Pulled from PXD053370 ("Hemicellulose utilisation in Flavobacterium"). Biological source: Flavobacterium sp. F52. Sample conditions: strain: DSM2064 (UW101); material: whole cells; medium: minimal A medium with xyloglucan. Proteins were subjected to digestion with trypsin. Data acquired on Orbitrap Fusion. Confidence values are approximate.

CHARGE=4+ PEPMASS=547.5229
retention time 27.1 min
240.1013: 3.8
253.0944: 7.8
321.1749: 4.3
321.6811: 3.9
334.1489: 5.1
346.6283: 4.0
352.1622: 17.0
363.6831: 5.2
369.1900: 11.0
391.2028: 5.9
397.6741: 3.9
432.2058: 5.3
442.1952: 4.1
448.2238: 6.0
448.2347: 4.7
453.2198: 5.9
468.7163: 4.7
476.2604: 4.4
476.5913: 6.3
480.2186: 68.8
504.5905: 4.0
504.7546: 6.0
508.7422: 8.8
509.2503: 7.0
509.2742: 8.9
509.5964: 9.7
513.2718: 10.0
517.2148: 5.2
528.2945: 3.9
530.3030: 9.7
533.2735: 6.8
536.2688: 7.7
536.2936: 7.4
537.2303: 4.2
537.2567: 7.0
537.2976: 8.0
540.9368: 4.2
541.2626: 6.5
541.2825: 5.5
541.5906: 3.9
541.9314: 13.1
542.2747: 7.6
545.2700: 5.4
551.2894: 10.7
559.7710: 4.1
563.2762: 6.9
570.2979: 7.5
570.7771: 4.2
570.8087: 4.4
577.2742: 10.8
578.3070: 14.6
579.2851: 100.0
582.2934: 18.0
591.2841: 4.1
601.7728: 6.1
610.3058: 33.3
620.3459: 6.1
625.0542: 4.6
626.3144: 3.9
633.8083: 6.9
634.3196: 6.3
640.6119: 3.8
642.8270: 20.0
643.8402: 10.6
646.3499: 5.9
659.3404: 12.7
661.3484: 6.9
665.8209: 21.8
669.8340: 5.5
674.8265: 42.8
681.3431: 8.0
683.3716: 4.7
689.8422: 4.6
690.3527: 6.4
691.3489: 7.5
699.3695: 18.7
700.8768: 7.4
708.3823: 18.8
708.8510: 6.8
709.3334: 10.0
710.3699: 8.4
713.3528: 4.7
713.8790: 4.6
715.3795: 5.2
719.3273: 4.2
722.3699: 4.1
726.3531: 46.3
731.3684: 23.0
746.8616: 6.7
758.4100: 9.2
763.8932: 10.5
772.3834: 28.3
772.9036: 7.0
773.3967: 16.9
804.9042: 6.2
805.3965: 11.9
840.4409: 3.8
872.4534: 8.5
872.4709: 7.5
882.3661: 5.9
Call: HDVQVFIEGPGHVPM[+15.9949]HMIK, likely or HDVQVFIEGPGHVPMHM[+15.9949]IK, unlikely
Same sequence; the site is what is uncertain.
From protein: Phosphomethylpyrimidine synthase (thiC, A0AAC9CY83) | Position in protein: 410-428
Identified fragments (first sequence): b2 at 253.0944 | b3-H2O at 334.1489 | b3 at 352.1622 | b6^2 at 363.6831 | b4 at 480.2186 | y8^2 at 504.7546 | y4 at 528.2945 | y9^2 at 533.2735 | a5 at 551.2894 | y11-CH4SO^2 at 578.3070 | b5 at 579.2851 | y11^2 at 610.3058 | y12-CH4SO^2 at 642.8270 | y12-H2O^2 at 665.8209 | y12^2 at 674.8265 | y13-CH4SO^2 at 699.3695 | y6-CH4SO at 708.3823 | b6-NH3 at 709.3334 | y13-H2O^2 at 722.3699 | b6 at 726.3531 | y13^2 at 731.3684 | y6 at 772.3834 | y14-CH4SO^2 at 772.9036 | y14^2 at 804.9042